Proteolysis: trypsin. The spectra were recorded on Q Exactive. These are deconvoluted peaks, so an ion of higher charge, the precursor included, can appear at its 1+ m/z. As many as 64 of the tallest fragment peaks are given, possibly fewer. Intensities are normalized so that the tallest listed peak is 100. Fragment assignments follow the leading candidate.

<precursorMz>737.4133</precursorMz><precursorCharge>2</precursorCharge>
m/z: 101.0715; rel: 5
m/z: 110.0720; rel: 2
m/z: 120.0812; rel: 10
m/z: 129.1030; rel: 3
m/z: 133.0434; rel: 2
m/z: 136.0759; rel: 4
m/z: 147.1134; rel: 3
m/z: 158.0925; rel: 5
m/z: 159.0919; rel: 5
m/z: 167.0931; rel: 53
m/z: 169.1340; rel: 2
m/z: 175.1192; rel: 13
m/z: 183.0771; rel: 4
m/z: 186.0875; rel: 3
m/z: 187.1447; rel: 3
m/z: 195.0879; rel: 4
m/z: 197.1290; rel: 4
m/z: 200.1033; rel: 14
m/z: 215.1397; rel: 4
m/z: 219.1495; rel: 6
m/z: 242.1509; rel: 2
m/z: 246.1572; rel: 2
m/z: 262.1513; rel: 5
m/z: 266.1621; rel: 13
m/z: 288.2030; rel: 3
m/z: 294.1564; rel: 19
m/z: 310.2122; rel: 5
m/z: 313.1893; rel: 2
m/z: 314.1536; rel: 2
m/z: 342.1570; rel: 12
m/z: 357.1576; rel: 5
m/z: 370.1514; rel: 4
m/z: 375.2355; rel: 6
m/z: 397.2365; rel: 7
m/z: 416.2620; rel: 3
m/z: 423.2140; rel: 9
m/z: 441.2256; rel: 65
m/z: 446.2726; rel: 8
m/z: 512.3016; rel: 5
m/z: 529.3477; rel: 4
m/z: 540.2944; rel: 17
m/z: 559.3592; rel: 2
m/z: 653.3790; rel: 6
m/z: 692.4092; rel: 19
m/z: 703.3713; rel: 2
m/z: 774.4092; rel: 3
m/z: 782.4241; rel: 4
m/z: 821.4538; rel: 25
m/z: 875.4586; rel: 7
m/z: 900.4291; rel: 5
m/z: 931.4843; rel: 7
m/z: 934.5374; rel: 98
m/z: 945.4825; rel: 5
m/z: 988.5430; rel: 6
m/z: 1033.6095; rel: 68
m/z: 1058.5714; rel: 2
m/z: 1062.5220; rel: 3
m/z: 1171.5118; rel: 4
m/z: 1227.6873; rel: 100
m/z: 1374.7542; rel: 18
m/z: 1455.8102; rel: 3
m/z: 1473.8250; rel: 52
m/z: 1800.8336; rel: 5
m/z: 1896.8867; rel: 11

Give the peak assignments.
175.1192 y1 +R, 288.2030 y2 +L, 416.2620 y3 +Q, 529.3477 y4 +L, 692.4092 y5 +Y, 821.4538 y6 +E, 934.5374 y7 +L, 1033.6095 y8 +V, 1227.6873 y9 +H(+57.02), 1374.7542 y10 +F, 441.2256 b3 +VFH(+57.02), 540.2944 b4 +V, 653.3790 b5 +L, 782.4241 b6 +E, 945.4825 b7 +Y, 1058.5714 b8 +L, 158.0925 y1-NH3, 423.2140 b3-H2O, 219.1495 a2, 512.3016 a4, 1473.8250 parent, 242.1509 LQ internal, 266.1621 H(+57.02)V-CO internal, 294.1564 H(+57.02)V internal, 342.1570 FH(+57.02) internal, 101.0715 immonium Q, 110.0720 immonium H, 120.0812 immonium F, 136.0759 immonium Y

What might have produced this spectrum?
VFH(+57.02)VLEYLQLR
Estimated probability: 0.90
Also possible: none close

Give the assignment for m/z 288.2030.
m/z 288.2030 is labelled y2, which refers to the last 2 residues (LR), charge 1+.

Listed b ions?
b3, b4, b5, b6, b7 and b8.

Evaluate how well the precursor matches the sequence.
The error is -1.3 ppm, given a calculated m/z of 737.4143.

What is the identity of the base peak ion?
m/z 1227.6873 is due to y9, that is, the last 9 residues (HVLEYLQLR), charge 1+.